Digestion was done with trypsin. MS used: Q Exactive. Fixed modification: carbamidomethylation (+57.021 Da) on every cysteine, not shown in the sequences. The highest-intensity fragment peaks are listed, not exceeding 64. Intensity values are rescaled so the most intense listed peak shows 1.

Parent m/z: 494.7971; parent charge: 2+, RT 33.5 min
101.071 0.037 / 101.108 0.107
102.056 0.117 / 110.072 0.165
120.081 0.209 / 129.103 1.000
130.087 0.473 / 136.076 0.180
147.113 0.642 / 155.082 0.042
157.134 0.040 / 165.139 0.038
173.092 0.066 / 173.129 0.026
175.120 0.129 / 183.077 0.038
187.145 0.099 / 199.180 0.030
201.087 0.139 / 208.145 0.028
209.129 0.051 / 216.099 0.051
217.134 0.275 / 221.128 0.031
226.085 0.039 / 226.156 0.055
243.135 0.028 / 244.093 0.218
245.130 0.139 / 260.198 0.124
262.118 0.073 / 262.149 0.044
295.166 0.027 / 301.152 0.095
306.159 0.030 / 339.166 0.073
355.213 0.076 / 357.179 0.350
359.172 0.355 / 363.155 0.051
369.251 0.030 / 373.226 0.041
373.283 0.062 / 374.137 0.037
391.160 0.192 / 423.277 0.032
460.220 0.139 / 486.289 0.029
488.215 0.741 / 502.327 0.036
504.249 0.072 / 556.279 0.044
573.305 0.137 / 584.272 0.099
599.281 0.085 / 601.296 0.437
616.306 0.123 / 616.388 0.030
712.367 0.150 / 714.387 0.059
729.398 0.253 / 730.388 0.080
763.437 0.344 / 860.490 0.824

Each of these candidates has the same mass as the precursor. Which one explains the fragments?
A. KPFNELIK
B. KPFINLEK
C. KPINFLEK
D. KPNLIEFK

A, namely KPFNELIK. Matched b and y ions by option: 10 for A, 5 for B, 4 for C and 4 for D.

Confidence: confident, 99%
Assignments: a1 = 101.11 | immonium E = 102.06 | immonium F = 120.08 | y1-H2O = 129.10 | y1-NH3 = 130.09 | y1 = 147.11 | b2-H2O = 208.15 | b2-NH3 = 209.13 | b2 = 226.16 | y2 = 260.20 | int(NEL-H2O) = 339.17 | b3-H2O = 355.21 | int(NEL) = 357.18 | int(PFN) = 359.17 | b3 = 373.23 | y3 = 373.28 | int(FNE) = 391.16 | precursor-NH3^2+ = 486.29 | int(PFNE) = 488.22 | y4 = 502.33 | int(FNEL) = 504.25 | b5-NH3 = 599.28 | int(PFNEL) = 601.30 | b5 = 616.31 | b6-NH3 = 712.37 | int(PFNELI) = 714.39 | b6 = 729.40 | y6 = 763.44 | y7 = 860.49